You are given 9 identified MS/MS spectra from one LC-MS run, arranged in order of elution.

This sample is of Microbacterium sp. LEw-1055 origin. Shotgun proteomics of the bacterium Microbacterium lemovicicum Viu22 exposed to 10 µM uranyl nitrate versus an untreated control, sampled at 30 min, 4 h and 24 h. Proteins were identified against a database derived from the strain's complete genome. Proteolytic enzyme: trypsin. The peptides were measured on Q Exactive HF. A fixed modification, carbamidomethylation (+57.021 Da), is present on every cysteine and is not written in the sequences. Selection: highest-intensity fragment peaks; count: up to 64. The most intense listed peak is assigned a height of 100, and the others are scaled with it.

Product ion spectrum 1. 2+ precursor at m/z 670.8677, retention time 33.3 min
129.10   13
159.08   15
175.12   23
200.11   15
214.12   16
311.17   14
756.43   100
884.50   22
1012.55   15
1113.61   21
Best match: AGVTGAQPSVQAVR (0.90)
Chemical formula: C56H97N19O19
Intensity explained: 83%
Backbone bonds with an ion: 5 of 13
Order taken from the database: A1-V3, G5-A6, P8-V13
Peak identities: y1+ at 175.12, y7+ at 756.43, y8+ at 884.50, y10+ at 1012.55, y11+ at 1113.61, b4-H2O+ at 311.17, int TG at 159.08

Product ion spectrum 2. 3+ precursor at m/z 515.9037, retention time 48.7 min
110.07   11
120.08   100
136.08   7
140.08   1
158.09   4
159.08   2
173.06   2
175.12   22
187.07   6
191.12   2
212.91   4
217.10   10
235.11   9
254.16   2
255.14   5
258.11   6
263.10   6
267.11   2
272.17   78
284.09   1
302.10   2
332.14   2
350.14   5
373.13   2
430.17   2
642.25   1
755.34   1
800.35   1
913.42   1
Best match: FDGEALYEHPDPR (0.90)
Chemical formula: C69H96N18O23
Intensity explained: 92%
Backbone bonds with an ion: 4 of 12
Order taken from the database: F1-D2, G3-L6, Y7-D11
Peak identities: y1+ at 175.12, y2+ at 272.17, y7+ at 913.42, b2+ at 263.10, y1-NH3+ at 158.09, y2-H2O+ at 254.16, y2-NH3+ at 255.14, a2+ at 235.11, int GE-CO at 159.08, int DG at 173.06, int GE at 187.07, int GEA at 258.11, int EH at 267.11, int DGE-H2O at 284.09, int DGE at 302.10, int HPD at 350.14, int DGEA at 373.13, int YEH at 430.17, imm H at 110.07, imm F at 120.08, imm Y at 136.08

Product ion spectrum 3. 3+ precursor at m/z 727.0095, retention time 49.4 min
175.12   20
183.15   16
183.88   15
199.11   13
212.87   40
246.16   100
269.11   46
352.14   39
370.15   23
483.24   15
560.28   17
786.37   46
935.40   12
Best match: MHTIPGNDSPLETPEGAADAR (0.90)
Chemical formula: C90H143N27O34S
Intensity explained: 82%
Backbone bonds with an ion: 7 of 20
Order taken from the database: M1-H2, P5-T13, P14-E15, G16-D19
Peak identities: y1+ at 175.12, y2+ at 246.16, y6+ at 560.28, y8+ at 786.37, b2+ at 269.11, b3+ at 370.15, b4+ at 483.24, b3-H2O+ at 352.14, b9-H2O+ at 935.40, int TP at 199.11

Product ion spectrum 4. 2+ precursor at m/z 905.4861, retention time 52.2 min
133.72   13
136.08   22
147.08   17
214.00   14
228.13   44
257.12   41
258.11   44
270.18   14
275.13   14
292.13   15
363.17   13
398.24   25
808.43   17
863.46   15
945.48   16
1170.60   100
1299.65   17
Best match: LGVQIEPQHATYGQIR (0.90)
Chemical formula: C80H128N24O24
Intensity explained: 58%
Backbone bonds with an ion: 6 of 15
Order taken from the database: L1-V3, P7-Q8, A10-R16
Peak identities: y7+ at 808.43, y8+ at 945.48, y10+ at 1170.60, y11+ at 1299.65, b3+ at 270.18, b4+ at 398.24, int VQ at 228.13, imm Y at 136.08

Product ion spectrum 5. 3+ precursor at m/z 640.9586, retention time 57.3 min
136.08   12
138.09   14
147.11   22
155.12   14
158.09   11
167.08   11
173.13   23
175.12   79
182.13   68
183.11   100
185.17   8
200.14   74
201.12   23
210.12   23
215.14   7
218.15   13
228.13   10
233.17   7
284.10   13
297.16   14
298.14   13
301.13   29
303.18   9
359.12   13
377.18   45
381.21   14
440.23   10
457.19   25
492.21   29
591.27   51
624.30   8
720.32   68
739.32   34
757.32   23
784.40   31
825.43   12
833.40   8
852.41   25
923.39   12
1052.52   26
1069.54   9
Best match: YHPTEEPSFIEVDSDR (0.99)
Chemical formula: C84H121N21O31
Intensity explained: 38%
Backbone bonds with an ion: 8 of 15
Order taken from the database: Y1-H2, P3-E6, P7-F9, S14-D15
Peak identities: y1+ at 175.12, y3+ at 377.18, y4+ at 492.21, y5+ at 591.27, y6+ at 720.32, y7+ at 833.40, b2+ at 301.13, b6+ at 757.32, y1-NH3+ at 158.09, b8-H2O+ at 923.39, int PTEE at 457.19, imm Y at 136.08

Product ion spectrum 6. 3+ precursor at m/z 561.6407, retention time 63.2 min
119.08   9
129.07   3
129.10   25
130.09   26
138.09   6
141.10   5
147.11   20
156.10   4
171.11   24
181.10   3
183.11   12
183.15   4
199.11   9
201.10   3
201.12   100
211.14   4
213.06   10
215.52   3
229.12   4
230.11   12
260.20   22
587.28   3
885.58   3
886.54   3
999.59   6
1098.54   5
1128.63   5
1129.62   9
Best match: DLPTQENNIRLELK (0.90)
Chemical formula: C72H123N21O25
Intensity explained: 77%
Backbone bonds with an ion: 5 of 13
Order taken from the database: D1-L2, P3-Q5, N7-E12
Peak identities: y1+ at 147.11, y2+ at 260.20, y8+ at 999.59, y9+ at 1128.63, b2+ at 229.12, y1-H2O+ at 129.10, y1-NH3+ at 130.09, a2+ at 201.12, int PT-CO at 171.11, int PT-H2O at 181.10, int LP-CO at 183.15, int PT at 199.11, int LP at 211.14, int TQ at 230.11

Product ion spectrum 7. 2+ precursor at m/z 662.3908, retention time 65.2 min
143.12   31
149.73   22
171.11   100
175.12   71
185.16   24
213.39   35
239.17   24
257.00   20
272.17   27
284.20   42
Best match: VALVDGDLRLPR (0.90)
Chemical formula: C58H102N18O17
Intensity explained: 68%
Backbone bonds with an ion: 4 of 11
Order taken from the database: V1-A2, V4-L10
Peak identities: y1+ at 175.12, y2+ at 272.17, b2+ at 171.11, b3+ at 284.20, a2+ at 143.12

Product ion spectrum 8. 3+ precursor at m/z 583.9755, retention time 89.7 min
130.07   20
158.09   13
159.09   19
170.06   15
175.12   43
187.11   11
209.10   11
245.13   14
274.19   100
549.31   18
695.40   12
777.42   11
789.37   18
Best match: AHLGAVLDAIEDGVDVR (0.90)
Chemical formula: C75H124N22O26
Intensity explained: 70%
Backbone bonds with an ion: 6 of 16
Order taken from the database: A1-H2, L3-V6, L7-D8, A9-I10, E11-D15
Peak identities: y1+ at 175.12, y2+ at 274.19, y7+ at 789.37, b2+ at 209.10, b6+ at 549.31, b8+ at 777.42, y1-NH3+ at 158.09

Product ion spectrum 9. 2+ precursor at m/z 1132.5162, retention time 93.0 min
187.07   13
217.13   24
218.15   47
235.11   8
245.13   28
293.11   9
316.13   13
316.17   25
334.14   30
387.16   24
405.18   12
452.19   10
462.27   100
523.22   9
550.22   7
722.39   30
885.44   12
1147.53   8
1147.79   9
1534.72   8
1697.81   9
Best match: EGFAYYEEKFDYPYPFAK (0.90)
Chemical formula: C112H142N20O31
Intensity explained: 92%
Backbone bonds with an ion: 8 of 17
Order taken from the database: E1-G2, Y5-K9, F10-D11, P13-Y14, P15-F16, A17-K18
Peak identities: y2+ at 218.15, y4+ at 462.27, y6+ at 722.39, y7+ at 885.44, y9+ at 1147.53, b2+ at 187.07, b3+ at 334.14, b4+ at 405.18, b3-H2O+ at 316.13, b4-H2O+ at 387.16, b5-H2O+ at 550.22, int PF-CO at 217.13, int AY at 235.11, int PF at 245.13, int YE at 293.11, int PFA at 316.17, int FDYP at 523.22